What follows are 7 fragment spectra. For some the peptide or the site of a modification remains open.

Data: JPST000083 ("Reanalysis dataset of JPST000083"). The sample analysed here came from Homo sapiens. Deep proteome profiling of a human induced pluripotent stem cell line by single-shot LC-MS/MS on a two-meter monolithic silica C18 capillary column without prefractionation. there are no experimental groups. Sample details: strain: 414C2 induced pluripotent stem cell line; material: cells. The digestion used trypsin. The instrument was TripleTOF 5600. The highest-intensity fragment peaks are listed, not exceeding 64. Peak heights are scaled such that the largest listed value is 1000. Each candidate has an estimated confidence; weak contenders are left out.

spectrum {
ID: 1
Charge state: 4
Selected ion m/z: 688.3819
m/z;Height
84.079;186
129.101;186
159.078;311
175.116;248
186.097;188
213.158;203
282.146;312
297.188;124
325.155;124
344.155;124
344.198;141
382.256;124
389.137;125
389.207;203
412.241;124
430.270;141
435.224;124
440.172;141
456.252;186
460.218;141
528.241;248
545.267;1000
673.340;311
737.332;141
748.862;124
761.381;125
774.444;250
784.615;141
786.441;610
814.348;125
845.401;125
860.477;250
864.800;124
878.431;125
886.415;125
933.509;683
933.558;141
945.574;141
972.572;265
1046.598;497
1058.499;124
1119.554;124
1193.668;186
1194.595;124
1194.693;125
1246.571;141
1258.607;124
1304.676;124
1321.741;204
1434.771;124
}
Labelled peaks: 175.116 y1 | 545.267 y5 | 786.441 y7 | 933.509 y8 | 1046.598 y9 | 1193.668 y10 | 1321.741 y11 | 774.444 y13++ | 159.078 b2 | 344.155 b4 | 528.241 y5-NH3 | 1304.676 y11-NH3 | 845.401 b8-NH3 | 213.158 int(VL) | 84.079 imm(K-NH3)
Peptide matches:
* SAANLEYLKNVLLQFIFLKPGSER, 90%

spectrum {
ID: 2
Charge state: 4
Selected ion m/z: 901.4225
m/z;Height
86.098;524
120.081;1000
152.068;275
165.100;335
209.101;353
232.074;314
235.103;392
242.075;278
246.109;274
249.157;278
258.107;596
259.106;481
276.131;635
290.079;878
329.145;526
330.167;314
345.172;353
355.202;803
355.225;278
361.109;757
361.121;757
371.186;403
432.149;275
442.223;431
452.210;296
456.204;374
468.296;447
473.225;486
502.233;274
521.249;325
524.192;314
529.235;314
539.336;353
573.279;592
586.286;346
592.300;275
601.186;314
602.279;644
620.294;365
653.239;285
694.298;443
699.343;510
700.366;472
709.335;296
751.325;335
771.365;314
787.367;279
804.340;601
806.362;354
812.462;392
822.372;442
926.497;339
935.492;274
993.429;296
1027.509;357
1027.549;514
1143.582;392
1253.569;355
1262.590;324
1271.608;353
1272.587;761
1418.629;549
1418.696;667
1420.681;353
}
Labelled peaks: 468.296 y4 | 539.336 y5 | 812.462 y7 | 926.497 y8 | 1027.549 y9 | 1271.608 y11 | 1418.696 y12 | 1262.590 y22++ | 276.131 b2 | 521.249 b5 | 620.294 b6 | 1253.569 y22-H2O++ | 259.106 b2-NH3 | 246.109 int(SSA) | 361.121 int(EAC(cam)) | 86.098 imm(L/I) | 120.081 imm(F)
Peptide matches:
* FQSSAVM(ox)ALQEAC(cam)EAYLVGLFEDTNLC(cam)AIHAK, 90%

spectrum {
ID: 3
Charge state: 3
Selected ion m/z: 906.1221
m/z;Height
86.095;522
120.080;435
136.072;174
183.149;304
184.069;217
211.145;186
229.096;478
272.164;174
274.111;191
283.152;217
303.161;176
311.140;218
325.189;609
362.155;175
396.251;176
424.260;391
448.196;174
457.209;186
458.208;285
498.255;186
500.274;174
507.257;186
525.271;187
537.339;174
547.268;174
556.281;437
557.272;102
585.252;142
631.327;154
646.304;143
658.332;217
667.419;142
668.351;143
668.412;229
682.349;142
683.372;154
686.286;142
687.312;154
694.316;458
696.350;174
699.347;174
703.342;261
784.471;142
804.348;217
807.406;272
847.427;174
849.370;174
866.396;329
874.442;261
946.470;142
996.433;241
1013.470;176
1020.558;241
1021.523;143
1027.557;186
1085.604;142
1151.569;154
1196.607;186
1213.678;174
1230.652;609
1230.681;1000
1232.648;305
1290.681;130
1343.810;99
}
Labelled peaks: 448.196 y4 | 547.268 y5 | 1230.681 y11 | 229.096 b2 | 457.209 b4 | 556.281 b5 | 703.342 b6 | 866.396 b7 | 1013.470 b8 | 849.370 b7-NH3 | 996.433 b8-NH3 | 325.189 int(PLN) | 458.208 int(FYF) | 537.339 int(PLNVL) | 86.095 imm(L/I) | 120.080 imm(F)
Peptide matches:
* NNIDVFYFSC(cam)LIPLNVLFVEDGK, 90%

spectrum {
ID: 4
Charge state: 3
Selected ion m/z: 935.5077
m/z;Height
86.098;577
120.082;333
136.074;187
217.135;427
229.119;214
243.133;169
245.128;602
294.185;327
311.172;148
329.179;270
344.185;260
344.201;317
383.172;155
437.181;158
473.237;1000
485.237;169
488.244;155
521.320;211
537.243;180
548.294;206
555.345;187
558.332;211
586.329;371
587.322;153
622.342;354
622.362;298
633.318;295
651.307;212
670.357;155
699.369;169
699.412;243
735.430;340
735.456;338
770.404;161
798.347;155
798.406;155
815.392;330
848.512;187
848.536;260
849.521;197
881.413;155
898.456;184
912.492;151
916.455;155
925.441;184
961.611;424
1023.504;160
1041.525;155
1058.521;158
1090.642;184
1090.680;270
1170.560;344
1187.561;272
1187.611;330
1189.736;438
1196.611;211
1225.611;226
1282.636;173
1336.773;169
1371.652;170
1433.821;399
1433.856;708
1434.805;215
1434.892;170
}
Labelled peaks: 294.185 y2 | 622.362 y5 | 735.430 y6 | 848.536 y7 | 961.611 y8 | 1090.642 y9 | 1189.736 y10 | 1336.773 y11 | 1433.856 y12 | 383.172 b4 | 815.392 b8 | 916.455 b9 | 1058.521 b11 | 1187.561 b12 | 437.181 b5-NH3 | 537.243 b6-H2O | 651.307 b7-NH3 | 898.456 b9-H2O | 1170.560 b12-NH3 | 1282.636 b13-H2O | 344.201 int(PFV) | 473.237 int(PFVE) | 586.329 int(PFVEI) | 699.412 int(PFVEIL) | 86.098 imm(L/I) | 120.082 imm(F)
Peptide matches:
* GPNNATLFTAAEIAPFVEILLTNLFK, 99%

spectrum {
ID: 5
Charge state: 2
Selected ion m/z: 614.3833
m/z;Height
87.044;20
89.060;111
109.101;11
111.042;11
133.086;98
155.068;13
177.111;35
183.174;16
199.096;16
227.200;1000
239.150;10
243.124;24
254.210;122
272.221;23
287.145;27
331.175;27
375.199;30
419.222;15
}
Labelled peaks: no assignments
Peptide matches:
* LAVLKADLEKK, 60%

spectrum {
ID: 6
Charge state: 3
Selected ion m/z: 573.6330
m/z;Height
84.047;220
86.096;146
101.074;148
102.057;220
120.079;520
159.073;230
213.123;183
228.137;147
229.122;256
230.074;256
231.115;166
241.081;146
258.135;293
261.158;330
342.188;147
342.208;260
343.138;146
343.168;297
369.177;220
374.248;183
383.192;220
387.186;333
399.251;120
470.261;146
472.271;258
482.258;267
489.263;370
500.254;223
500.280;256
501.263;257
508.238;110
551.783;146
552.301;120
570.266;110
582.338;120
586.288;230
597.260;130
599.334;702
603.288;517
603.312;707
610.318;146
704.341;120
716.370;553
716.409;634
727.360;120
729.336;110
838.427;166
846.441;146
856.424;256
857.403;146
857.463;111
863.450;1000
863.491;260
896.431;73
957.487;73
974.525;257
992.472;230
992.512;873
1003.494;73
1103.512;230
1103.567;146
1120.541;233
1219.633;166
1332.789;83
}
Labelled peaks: 261.158 y2 | 489.263 y4 | 603.312 y5 | 863.450 y7 | 992.512 y8 | 1120.541 y9 | 1219.633 y10 | 610.318 y10++ | 387.186 b4 | 500.280 b5 | 599.334 b6 | 1003.494 b9 | 586.288 y5-NH3 | 846.441 y7-NH3 | 551.783 y9-H2O++ | 369.177 b4-H2O | 482.258 b5-H2O | 838.427 b8-H2O | 472.271 a5 | 470.261 int(ELVQ) | 86.096 imm(L/I) | 120.079 imm(F)
Peptide matches:
* SAVELVQEFLNDLNK, 99%

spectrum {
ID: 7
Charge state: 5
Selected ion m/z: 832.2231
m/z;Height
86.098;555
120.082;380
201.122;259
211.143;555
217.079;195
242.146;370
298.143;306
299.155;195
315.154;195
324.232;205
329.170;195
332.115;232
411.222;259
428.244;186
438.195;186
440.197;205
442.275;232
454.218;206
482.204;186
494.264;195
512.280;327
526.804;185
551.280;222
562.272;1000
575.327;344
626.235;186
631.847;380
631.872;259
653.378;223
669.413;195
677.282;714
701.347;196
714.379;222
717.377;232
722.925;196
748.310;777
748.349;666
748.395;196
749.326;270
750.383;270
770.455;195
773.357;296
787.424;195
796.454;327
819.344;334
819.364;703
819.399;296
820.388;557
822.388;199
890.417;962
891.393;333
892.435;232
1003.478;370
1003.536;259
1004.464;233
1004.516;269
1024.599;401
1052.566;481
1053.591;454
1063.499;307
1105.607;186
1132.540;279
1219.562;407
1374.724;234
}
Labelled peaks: 562.272 y4 | 748.349 y6 | 819.364 y7 | 890.417 y8 | 1003.478 y9 | 1132.540 y10 | 1219.562 y11 | 242.146 b2 | 770.455 b7 | 714.379 y13-H2O++ | 411.222 int(PAEL) | 86.098 imm(L/I) | 120.082 imm(F)
Peptide matches:
* LQSLNLTGNC(cam)LDSFPAELFRPGALPLLSELAAADNC(cam)LR, 60%